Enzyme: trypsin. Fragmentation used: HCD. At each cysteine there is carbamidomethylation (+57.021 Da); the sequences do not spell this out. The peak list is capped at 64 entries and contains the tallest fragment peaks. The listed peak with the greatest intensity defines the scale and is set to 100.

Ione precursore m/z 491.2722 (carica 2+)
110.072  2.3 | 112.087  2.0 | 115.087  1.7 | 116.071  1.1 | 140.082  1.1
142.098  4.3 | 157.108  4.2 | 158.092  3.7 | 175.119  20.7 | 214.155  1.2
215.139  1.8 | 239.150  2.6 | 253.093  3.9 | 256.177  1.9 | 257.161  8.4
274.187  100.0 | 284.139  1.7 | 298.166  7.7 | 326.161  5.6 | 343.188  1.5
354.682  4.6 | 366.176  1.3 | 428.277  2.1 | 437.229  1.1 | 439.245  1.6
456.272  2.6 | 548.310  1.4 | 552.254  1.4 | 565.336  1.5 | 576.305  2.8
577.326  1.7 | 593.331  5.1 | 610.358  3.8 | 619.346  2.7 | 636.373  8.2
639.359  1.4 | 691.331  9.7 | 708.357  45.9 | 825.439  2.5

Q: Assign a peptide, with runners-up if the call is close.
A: RWIHDVR
Match probability: 99%

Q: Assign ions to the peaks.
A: imm. H 110.072, imm. R-NH3 112.087, y1-H2O 157.108, y1-NH3 158.092, y1 175.119, int. HD 253.093, y2-H2O 256.177, y2-NH3 257.161, y2 274.187, b2-NH3 326.161, b2 343.188, b5^2 354.682, int. IHD 366.176, a3 428.277, int. WIH 437.229, b3-NH3 439.245, b3 456.272, int. WIHD 552.254, a4 565.336, b4-NH3 576.305, b4 593.331, y5 639.359, b5-NH3 691.331, b5 708.357, y6 825.439

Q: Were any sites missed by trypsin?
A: Uncut after R1; total 1.